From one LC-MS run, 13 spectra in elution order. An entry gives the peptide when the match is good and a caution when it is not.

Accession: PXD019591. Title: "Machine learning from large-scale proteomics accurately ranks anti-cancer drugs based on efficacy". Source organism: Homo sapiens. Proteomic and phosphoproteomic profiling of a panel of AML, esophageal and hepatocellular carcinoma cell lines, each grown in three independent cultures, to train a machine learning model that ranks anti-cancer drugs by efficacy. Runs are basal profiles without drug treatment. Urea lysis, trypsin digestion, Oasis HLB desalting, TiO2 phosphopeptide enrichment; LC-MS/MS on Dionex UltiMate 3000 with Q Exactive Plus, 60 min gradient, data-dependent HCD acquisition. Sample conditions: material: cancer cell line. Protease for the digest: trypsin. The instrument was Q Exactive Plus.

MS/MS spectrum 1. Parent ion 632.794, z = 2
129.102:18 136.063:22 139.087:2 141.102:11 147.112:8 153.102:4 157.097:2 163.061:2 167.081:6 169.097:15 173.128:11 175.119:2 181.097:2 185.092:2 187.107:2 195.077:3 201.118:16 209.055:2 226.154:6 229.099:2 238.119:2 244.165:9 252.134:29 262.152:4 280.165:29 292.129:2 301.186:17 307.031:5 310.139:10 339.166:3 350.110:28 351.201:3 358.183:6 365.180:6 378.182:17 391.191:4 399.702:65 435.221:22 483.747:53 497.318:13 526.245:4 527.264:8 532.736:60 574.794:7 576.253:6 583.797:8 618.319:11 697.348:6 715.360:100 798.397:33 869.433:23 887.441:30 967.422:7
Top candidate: LSPAT(ph)PTSEGPK
Posterior probability: 99%
Neutral mass: 1263.573 Da
Interpreted peaks: 715.360 (y7) | 399.702 (y8-H3PO4++) | 532.736 (y10++) | 483.747 (y10-H3PO4++) | 798.397 (y8-H3PO4) | 280.165 (b3-H2O) | 350.110 (internal PAT(ph)) | 869.433 (y9-H3PO4) | 435.221 (y9-H3PO4++) | 129.102 (y1-H2O) | 301.186 (y3) | 169.097 (internal PA) | 141.102 (internal PA-CO) | 173.128 (a2) | 244.165 (y2) | 583.797 (p-H3PO4++) | 527.264 (y11-H3PO4++) | 147.112 (y1) | 967.422 (y9) | 167.081 (internal SP-H2O) | 697.348 (y7-H2O) | 576.253 (y11++) | 226.154 (y2-H2O) | 358.183 (y7++) | 351.201 (b4-H2O) | 185.092 (internal SP) | 157.097 (internal SP-CO)

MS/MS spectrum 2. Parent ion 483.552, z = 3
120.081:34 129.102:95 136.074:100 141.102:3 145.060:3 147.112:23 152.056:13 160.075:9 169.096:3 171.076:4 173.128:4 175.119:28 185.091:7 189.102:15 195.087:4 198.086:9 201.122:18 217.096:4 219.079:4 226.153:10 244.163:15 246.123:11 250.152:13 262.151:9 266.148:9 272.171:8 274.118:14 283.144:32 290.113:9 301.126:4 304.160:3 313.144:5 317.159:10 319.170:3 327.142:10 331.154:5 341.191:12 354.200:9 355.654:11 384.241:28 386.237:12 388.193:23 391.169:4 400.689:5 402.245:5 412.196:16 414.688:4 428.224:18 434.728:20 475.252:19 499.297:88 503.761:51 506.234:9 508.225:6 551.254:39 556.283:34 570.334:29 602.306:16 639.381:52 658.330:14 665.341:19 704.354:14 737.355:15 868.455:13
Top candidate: unassigned
Neutral mass: 1447.634 Da

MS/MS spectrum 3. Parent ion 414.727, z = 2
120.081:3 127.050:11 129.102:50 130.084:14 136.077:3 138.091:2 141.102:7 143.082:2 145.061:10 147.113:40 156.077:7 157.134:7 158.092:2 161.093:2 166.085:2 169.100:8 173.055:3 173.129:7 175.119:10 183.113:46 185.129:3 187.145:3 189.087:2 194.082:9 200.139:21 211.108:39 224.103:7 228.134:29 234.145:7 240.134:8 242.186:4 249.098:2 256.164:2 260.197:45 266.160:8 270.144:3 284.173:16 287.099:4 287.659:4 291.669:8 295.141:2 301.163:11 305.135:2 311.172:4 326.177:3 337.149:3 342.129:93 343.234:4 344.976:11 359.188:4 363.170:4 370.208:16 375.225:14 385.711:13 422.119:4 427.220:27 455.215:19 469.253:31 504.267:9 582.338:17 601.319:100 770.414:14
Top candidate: LNPEDIK
Posterior probability: 90%
Neutral mass: 827.439 Da
Interpreted peaks: 601.319 (y5) | 342.129 (internal PED) | 129.102 (y1-H2O) | 260.197 (y2) | 147.113 (y1) | 211.108 (b2-NH3) | 228.134 (b2) | 200.139 (a2) | 455.215 (internal PEDI) | 130.084 (y1-NH3) | 375.225 (y3) | 301.163 (y5++) | 504.267 (y4) | 242.186 (y2-H2O)

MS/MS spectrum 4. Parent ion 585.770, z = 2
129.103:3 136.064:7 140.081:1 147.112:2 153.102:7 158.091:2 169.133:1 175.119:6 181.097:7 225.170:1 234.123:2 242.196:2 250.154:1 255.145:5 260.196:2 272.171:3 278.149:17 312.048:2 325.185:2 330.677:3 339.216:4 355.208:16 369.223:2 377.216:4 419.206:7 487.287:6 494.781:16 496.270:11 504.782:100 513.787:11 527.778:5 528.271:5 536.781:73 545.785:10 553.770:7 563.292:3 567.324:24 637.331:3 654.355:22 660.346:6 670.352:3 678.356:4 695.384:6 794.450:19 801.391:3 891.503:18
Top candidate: KS(ph)EAKQM(ox)PR
Posterior probability: 35%
Neutral mass: 1169.525 Da
Interpreted peaks: 536.781 (p-H3PO4++) | 654.355 (b6-H3PO4) | 355.208 (y3-CH4SO) | 553.770 (p-CH4SO++) | 419.206 (y3) | 175.119 (y1) | 255.145 (y2-NH3) | 272.171 (y2) | 801.391 (b7-H3PO4) | 158.091 (y1-NH3)

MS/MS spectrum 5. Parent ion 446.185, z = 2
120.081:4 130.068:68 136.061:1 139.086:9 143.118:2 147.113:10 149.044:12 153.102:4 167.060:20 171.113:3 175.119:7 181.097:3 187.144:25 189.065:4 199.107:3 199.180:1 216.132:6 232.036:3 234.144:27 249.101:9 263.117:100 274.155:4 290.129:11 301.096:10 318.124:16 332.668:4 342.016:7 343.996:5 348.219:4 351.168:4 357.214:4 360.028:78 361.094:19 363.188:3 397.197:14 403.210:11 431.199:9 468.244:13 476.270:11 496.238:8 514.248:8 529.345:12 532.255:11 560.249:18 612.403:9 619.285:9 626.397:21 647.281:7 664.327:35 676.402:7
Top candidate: unassigned
Neutral mass: 890.355 Da

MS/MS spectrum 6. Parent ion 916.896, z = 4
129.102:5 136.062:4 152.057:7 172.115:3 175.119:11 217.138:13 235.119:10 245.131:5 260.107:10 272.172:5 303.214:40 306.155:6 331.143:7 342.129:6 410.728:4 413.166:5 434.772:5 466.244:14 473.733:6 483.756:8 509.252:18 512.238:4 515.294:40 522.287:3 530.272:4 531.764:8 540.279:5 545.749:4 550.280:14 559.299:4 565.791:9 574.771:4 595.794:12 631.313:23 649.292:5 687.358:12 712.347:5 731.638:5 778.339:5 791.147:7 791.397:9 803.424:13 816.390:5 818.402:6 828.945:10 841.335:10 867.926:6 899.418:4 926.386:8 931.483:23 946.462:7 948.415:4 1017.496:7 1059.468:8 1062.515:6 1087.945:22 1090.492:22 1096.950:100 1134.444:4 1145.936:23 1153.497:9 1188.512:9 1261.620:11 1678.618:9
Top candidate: no reliable match
Neutral mass: 3663.555 Da

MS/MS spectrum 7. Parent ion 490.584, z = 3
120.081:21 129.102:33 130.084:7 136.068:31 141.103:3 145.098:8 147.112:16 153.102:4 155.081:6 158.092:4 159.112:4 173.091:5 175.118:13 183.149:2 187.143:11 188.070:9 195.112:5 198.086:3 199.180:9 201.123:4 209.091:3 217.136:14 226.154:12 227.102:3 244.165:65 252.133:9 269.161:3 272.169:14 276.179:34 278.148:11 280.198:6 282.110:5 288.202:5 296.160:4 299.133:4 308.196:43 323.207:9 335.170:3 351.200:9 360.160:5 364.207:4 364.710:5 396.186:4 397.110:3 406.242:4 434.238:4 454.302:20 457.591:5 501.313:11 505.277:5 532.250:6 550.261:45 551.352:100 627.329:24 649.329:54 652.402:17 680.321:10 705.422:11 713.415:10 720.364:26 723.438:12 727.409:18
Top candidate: S(ph)QTPPGVATPPIPK
Posterior probability: 60%
Alternative assignments: SQT(ph)PPGVATPPIPK - 40%
Positional isomers that this scan does not fully resolve.
Neutral mass: 1468.730 Da
Interpreted peaks for the first candidate: 551.352 (y5) | 244.165 (y2) | 649.329 (b7-H3PO4) | 550.261 (b6-H3PO4) | 308.196 (internal PPI) | 276.179 (y5++) | 129.102 (y1-H2O) | 720.364 (b8-H3PO4) | 454.302 (y4) | 652.402 (y6) | 147.112 (y1) | 723.438 (y7) | 226.154 (y2-H2O) | 278.148 (internal TPP-H2O) | 705.422 (y7-H2O) | 252.133 (internal PPG) | 351.200 (internal PPGV) | 145.098 (internal AT-CO) | 130.084 (y1-NH3) | 155.081 (internal PG) | 173.091 (internal AT) | 195.112 (internal PP) | 396.186 (b4-H3PO4) | 299.133 (b3-H3PO4) | 296.160 (internal TPP) | 397.110 (b3) | 198.086 (b2-H3PO4)

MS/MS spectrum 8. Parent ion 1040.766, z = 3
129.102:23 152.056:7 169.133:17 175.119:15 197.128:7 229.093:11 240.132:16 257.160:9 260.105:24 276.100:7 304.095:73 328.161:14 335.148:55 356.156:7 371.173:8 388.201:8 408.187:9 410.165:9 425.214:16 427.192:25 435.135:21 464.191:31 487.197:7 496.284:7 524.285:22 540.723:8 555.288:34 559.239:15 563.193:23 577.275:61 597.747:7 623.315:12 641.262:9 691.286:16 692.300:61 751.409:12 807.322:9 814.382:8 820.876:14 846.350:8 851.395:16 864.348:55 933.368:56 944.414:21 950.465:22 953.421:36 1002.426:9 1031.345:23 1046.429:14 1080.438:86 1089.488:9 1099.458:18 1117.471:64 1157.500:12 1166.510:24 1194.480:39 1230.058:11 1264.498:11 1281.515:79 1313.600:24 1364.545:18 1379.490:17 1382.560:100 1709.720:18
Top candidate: DGMMQKPGSNAPVGGNVTSNFS(ph)GDDLEC(cam)R
Posterior probability: 99%
Neutral mass: 3119.276 Da
Interpreted peaks: 1382.560 (y12-H3PO4) | 1080.438 (y9-H3PO4) | 1281.515 (y11-H3PO4) | 304.095 (b3) | 1117.471 (b11) | 692.300 (y5) | 577.275 (y4) | 933.368 (y8-H3PO4) | 335.148 (y2) | 864.348 (y7) | 1194.480 (y10-H3PO4) | 953.421 (y18-H3PO4++) | 464.191 (y3) | 427.192 (internal PGSNA) | 1166.510 (y23-H3PO4++) | 260.105 (internal MQ) | 1313.600 (b13) | 1031.345 (y8) | 563.193 (b5) | 435.135 (b4) | 1709.720 (y16-H3PO4) | 1099.458 (b11-H2O) | 1379.490 (y11) | 169.133 (internal PV-CO) | 691.286 (b6) | 425.214 (internal PVGGN) | 559.239 (b11++) | 175.119 (y1) | 328.161 (internal VGGN) | 820.876 (b17++) | 1046.429 (b10) | 229.093 (internal GGN) | 807.322 (y6) | 257.160 (internal QK) | 641.262 (y11-H3PO4++) | 1002.426 (y28+++) | 540.723 (y9-H3PO4++) | 388.201 (internal MQK) | 356.156 (internal PGSN) | 197.128 (internal PV) | 276.100 (a3) | 597.747 (y10-H3PO4++)

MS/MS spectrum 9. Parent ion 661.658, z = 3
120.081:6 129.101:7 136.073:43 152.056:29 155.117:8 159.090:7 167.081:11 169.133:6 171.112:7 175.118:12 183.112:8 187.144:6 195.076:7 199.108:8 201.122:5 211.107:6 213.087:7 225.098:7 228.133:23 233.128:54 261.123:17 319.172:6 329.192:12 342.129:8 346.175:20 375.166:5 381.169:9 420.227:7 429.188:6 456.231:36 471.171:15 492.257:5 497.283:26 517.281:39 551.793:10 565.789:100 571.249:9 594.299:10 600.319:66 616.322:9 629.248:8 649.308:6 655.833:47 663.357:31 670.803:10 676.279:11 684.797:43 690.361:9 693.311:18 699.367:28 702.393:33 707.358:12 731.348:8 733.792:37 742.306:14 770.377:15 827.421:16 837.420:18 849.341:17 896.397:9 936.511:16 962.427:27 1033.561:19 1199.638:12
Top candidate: LNPYPTPS(ph)PPHPLYPGR
Posterior probability: 99%
Neutral mass: 1981.952 Da
Interpreted peaks: 600.319 (y11-H3PO4++) | 517.281 (y9++) | 702.393 (y6) | 699.367 (y13-H3PO4++) | 228.133 (b2) | 1033.561 (y9) | 827.421 (b15-H3PO4++) | 936.511 (y8) | 329.192 (y3) | 175.118 (y1) | 1199.638 (y11-H3PO4) | 551.793 (y10-H3PO4++) | 896.397 (b16-NH3++) | 420.227 (y7++) | 649.308 (y11++) | 211.107 (b2-NH3) | 375.166 (internal NPY) | 492.257 (y4)

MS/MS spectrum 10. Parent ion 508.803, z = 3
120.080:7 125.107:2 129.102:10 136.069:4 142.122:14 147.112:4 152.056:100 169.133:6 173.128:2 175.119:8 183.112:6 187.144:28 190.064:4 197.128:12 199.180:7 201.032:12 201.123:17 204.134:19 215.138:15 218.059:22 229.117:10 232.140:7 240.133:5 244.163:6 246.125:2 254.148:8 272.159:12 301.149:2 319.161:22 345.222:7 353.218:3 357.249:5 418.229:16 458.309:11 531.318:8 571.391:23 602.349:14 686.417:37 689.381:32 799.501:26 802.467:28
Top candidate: no peptide assigned
Neutral mass: 1523.387 Da

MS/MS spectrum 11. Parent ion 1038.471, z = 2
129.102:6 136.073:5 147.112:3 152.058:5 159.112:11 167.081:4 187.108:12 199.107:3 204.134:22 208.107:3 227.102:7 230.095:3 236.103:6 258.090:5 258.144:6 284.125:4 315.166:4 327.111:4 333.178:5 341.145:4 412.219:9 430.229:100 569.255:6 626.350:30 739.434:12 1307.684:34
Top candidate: KVC(cam)VM(ox)TKIFY(ph)LS(ph)PEGK
Posterior probability: 45%
Alternative assignments: KVC(cam)VM(ox)T(ph)KIFYLS(ph)PEGK - 40%
Positional isomers that this scan does not fully resolve.
Neutral mass: 2074.927 Da
Interpreted peaks for the first candidate: 430.229 (y4) | 204.134 (y2) | 187.108 (y2-NH3) | 412.219 (y4-H2O) | 227.102 (internal PE) | 129.102 (y1-H2O) | 136.073 (imm. Y) | 333.178 (y3) | 284.125 (internal PEG) | 315.166 (y3-H2O) | 147.112 (y1) | 199.107 (internal PE-CO)

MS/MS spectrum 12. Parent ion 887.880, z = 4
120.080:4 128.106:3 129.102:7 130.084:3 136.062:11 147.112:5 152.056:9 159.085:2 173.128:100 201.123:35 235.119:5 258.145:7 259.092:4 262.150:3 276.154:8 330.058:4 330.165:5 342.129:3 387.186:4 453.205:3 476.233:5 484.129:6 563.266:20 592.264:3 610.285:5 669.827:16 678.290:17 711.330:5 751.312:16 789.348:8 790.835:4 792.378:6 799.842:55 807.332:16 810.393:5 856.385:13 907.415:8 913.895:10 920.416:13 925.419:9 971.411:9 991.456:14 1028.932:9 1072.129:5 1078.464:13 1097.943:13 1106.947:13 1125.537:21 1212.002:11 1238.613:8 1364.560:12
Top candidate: SLEETLHTVDLSS(ph)DDDLPHDEEALEDSAEEK
Posterior probability: 60%
Alternative assignments: SLEETLHTVDLS(ph)SDDDLPHDEEALEDSAEEK - 40%
Positional isomers that this scan does not fully resolve.
Neutral mass: 3547.491 Da
Interpreted peaks for the first candidate: 173.128 (a2) | 799.842 (y14++) | 201.123 (b2) | 1125.537 (b10) | 563.266 (y5) | 678.290 (y6) | 751.312 (y13++) | 807.332 (y7) | 991.456 (y9) | 1106.947 (y20-H3PO4++) | 856.385 (y15++) | 920.416 (y8) | 1364.560 (y12) | 913.895 (y16++) | 1028.932 (y18++) | 971.411 (y17++) | 276.154 (y2) | 1238.613 (b11) | 129.102 (y1-H2O) | 258.145 (y2-H2O) | 792.378 (b7-H2O) | 235.119 (internal PH) | 810.393 (b7) | 147.112 (y1) | 476.233 (y4) | 330.165 (b3) | 259.092 (internal EE) | 790.835 (y14-H2O++) | 387.186 (y3-H2O) | 453.205 (internal HTVD) | 130.084 (y1-NH3)

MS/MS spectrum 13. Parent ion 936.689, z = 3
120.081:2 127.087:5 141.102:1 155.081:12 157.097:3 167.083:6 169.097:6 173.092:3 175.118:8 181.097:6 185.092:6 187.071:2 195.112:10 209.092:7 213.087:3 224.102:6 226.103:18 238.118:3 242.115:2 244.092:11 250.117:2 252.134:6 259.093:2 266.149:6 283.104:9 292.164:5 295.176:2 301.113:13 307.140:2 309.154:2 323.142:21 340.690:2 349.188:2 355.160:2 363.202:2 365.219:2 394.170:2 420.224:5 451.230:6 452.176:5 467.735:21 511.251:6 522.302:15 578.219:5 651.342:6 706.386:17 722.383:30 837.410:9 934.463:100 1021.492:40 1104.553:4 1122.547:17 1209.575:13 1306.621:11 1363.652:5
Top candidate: (pyro)-QPNEGS(ph)SS(ph)QEEEGPSTSPDAESLFR
Posterior probability: 45%
Alternative assignments: (pyro)-QPNEGS(ph)S(ph)SQEEEGPSTSPDAESLFR - 40%; (pyro)-QPNEGSS(ph)S(ph)QEEEGPSTSPDAESLFR - 15%
Positional isomers that this scan does not fully resolve.
Neutral mass: 2807.045 Da
Interpreted peaks for the first candidate: 934.463 (y8) | 1021.492 (y9) | 722.383 (y6) | 467.735 (y8++) | 1122.547 (y10) | 522.302 (y4) | 301.113 (internal NEG) | 1209.575 (y11) | 155.081 (internal GP) | 244.092 (internal NE) | 1306.621 (y12) | 283.104 (internal NEG-H2O) | 837.410 (y7) | 175.118 (y1) | 209.092 (b2) | 181.097 (a2) | 651.342 (y5) | 167.083 (internal PS-H2O) | 511.251 (y9++) | 185.092 (internal PS) | 224.102 (internal GPS-H2O) | 452.176 (b4) | 1363.652 (y13) | 578.219 (b6-H3PO4) | 127.087 (internal GP-CO) | 157.097 (internal PS-CO) | 213.087 (internal PD) | 242.115 (internal GPS) | 187.071 (internal EG) | 259.093 (internal EE) | 120.081 (imm. F)